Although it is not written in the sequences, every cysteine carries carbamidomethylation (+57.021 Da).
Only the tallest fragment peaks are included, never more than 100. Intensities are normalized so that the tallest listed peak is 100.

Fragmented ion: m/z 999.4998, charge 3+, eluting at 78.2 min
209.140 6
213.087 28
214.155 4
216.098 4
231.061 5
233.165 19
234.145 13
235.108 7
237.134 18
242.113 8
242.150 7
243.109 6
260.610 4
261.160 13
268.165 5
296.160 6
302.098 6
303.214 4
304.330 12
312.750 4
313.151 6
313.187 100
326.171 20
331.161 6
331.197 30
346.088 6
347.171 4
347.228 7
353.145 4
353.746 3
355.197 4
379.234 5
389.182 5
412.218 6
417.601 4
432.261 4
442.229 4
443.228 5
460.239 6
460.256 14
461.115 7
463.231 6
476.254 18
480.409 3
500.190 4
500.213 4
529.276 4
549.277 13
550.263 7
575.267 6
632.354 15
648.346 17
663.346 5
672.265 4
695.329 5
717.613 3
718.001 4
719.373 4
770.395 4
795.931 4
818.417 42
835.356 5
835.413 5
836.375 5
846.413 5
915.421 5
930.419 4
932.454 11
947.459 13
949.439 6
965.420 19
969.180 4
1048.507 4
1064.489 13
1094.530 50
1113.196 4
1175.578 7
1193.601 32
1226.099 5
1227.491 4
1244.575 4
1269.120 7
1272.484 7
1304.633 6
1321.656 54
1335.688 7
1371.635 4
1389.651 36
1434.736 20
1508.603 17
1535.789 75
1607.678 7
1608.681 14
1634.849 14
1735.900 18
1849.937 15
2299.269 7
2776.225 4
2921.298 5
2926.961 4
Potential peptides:
1. AQIFSTAADNQNTVTIQVFEGERPMTK [near certain]
Elemental formula: C129H206N36O44S; Matched intensity: 52%; Neutral mass: 2995.478 Da
Ion assignments:
internal-QI-CO	214.155
internal-NT	216.098
internal-IF-CO	233.165
internal-FS	235.108
internal-QI	242.150
internal-NQ	243.109
internal-IF	261.160
b3-NH3	296.160
b3	313.187
internal-STAA	331.161
a4	432.261
b4-NH3	443.228
b4	460.256
y4	476.254
b5-H2O	529.276
y5	632.354
b7	719.373
y7	818.417
y8	947.459
y9	1094.530
y10-H2O	1175.578
y10	1193.601
y23^2	1269.120
y11-NH3	1304.633
y11	1321.656
y12	1434.736
y13	1535.789
y14	1634.849
y15	1735.900
y16	1849.937

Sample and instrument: Digest: trypsin. Acquired on Q Exactive.